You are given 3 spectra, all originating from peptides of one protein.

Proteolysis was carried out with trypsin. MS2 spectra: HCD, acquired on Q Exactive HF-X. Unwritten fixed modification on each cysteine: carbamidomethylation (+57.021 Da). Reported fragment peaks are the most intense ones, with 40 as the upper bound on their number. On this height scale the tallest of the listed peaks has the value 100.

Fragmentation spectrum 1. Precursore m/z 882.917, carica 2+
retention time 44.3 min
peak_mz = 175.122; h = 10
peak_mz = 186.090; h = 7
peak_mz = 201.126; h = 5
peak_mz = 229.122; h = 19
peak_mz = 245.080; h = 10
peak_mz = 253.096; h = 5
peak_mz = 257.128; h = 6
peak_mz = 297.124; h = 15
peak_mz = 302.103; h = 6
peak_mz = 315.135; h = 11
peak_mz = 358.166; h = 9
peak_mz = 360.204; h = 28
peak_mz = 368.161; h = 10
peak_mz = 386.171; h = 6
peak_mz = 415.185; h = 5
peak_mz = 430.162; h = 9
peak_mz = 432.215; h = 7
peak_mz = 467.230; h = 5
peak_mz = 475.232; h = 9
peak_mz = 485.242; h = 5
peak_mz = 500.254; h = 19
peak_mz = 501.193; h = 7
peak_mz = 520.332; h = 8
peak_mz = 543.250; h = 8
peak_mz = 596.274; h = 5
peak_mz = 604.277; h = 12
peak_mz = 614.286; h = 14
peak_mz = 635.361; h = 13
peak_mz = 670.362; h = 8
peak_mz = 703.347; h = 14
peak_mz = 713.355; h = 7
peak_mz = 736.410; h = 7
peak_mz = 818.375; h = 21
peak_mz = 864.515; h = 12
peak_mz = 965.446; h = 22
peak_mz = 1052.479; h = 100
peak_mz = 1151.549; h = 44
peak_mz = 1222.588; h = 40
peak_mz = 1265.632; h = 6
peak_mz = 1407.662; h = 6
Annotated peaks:
175.122,y1
360.204,y3
475.232,y4
604.277,y5
703.347,y6
818.375,y7
965.446,y8
1052.479,y9
1151.549,y10
1222.588,y11
1407.662,y13
229.122,b2
358.166,b3
415.185,b4
543.250,b5
614.286,b6
713.355,b7
596.274,b6-H2O
201.126,a2
186.090,int. GQ
245.080,int. DE
257.128,int. GQA
297.124,int. EGQ-H2O
302.103,int. DEG
315.135,int. EGQ
386.171,int. EGQA
430.162,int. DEGQ
Top hit: LDEGQAVSFDVEDGQR, probability 0.99

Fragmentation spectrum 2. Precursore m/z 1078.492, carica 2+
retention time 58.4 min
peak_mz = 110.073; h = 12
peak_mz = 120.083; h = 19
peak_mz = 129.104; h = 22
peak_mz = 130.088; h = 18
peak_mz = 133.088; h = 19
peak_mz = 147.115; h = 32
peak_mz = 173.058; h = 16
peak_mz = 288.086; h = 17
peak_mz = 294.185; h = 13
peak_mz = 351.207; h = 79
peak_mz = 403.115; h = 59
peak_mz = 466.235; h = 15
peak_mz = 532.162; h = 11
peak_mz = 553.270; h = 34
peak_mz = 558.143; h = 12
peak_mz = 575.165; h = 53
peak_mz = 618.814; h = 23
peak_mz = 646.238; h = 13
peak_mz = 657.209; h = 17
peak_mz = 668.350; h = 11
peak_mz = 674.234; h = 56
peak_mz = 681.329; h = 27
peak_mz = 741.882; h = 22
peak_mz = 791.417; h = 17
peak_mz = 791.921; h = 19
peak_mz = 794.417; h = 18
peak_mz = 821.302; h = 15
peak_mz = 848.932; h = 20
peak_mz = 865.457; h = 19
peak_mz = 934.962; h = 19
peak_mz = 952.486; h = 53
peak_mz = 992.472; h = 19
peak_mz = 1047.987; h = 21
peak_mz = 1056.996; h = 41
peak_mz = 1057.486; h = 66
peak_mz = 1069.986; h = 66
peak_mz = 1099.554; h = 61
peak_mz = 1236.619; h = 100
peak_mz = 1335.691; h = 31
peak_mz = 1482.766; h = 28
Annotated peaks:
147.115,y1
294.185,y2
351.207,y3
466.235,y4
553.270,y5
681.329,y6
794.417,y7
865.457,y8
952.486,y9
1099.554,y10
1236.619,y11
618.814,y11^2
1335.691,y12
668.350,y12^2
1482.766,y13
741.882,y13^2
791.417,y14^2
848.932,y15^2
934.962,y17^2
992.472,y18^2
173.058,b1
288.086,b2
575.165,b5
674.234,b6
821.302,b7
129.104,y1-H2O
130.088,y1-NH3
646.238,a6
1069.986,parent-NH3^2
403.115,int. DGDD
110.073,H immonium
120.083,F immonium
791.921,y14^2 iso1
Top hit: (carb)-EDGDDVFVHFSAIQSDGFK, probability 0.90

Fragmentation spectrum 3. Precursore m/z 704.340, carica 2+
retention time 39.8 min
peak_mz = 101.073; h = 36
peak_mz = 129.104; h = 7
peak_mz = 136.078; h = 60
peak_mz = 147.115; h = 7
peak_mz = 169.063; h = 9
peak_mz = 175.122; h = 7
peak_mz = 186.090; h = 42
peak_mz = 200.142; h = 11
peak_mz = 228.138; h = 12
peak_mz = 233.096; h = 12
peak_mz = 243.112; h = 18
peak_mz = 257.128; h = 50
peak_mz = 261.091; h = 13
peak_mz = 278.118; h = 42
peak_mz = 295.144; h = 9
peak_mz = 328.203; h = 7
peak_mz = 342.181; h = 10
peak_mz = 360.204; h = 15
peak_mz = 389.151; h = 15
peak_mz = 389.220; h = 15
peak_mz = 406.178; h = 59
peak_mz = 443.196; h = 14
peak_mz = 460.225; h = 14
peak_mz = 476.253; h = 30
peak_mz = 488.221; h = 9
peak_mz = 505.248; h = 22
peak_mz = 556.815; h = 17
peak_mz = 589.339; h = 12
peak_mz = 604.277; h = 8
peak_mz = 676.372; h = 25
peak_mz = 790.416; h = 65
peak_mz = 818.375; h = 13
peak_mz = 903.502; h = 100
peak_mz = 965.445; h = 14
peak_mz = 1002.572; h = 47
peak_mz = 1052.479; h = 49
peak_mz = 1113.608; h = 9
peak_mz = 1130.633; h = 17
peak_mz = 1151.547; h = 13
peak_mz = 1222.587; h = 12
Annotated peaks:
175.122,y1
360.204,y3
604.277,y5
818.375,y7
965.445,y8
1052.479,y9
1151.547,y10
1222.587,y11
186.090,b2
257.128,b3
169.063,b2-NH3
101.073,Q immonium
Top hit: GQAVSFDVEDGQR, probability 0.99

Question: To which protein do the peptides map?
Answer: Cold-shock protein (cspC, A0A1D2KNC0, Brochothrix thermosphacta).

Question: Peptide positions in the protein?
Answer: EDGDDVFVHFSAIQSDGFK (21-39), LDEGQAVSFDVEDGQR (41-56), GQAVSFDVEDGQR (44-56).

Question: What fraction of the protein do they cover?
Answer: The covered part amounts to 35 of 66 residues (53%).